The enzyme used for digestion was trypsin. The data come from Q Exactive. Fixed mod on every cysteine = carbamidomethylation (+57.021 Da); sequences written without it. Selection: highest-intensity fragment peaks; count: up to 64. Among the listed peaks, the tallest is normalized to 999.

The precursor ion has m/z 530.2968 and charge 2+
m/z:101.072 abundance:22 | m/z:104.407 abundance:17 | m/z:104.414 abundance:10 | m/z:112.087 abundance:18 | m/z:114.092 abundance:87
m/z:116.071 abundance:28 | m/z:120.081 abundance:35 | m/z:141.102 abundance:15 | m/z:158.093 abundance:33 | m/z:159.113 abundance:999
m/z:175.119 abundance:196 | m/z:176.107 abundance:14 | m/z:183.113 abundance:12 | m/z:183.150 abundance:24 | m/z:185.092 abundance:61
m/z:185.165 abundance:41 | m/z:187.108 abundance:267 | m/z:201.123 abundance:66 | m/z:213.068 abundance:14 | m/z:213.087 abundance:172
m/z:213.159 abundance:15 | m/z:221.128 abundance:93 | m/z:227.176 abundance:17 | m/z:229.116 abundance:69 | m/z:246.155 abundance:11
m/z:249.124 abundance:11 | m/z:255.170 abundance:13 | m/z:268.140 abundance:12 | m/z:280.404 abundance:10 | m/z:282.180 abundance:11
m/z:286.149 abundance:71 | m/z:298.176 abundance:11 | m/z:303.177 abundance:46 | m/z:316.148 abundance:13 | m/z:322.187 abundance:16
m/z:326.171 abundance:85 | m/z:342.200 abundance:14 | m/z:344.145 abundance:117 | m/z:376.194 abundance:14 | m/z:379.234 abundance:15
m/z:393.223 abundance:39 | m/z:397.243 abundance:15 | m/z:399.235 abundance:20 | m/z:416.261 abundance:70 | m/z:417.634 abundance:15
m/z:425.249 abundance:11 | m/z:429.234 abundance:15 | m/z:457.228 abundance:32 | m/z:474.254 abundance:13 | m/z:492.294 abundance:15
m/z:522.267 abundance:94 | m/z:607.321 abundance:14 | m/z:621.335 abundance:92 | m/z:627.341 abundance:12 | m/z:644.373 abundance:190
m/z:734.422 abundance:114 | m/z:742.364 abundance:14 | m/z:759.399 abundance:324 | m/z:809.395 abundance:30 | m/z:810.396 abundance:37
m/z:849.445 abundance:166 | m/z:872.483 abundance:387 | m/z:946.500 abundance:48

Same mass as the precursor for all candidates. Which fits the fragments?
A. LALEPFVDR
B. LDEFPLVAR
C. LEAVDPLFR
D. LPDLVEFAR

Candidate D. Matched b and y ions by option: 2 for A, 4 for B, 3 for C and 9 for D.

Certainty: near certain, 99%
Labelled peaks:
175.119: y1 +R
246.155: y2 +A
393.223: y3 +F
522.267: y4 +E
621.335: y5 +V
734.422: y6 +L
849.445: y7 +D
946.500: y8 +P
326.171: b3 +LPD
158.093: y1-NH3
376.194: y3-NH3
183.150: a2
298.176: a3
342.200: LVE internal
457.228: DLVE internal
112.087: R-NH3 immonium
120.081: F immonium
Likely interfering peptide: SVIDDLLQR/2 at m/z 529.80, with b2 187.108, y2 303.177, y3 416.261, y5 644.373, y6 759.399, y7 872.483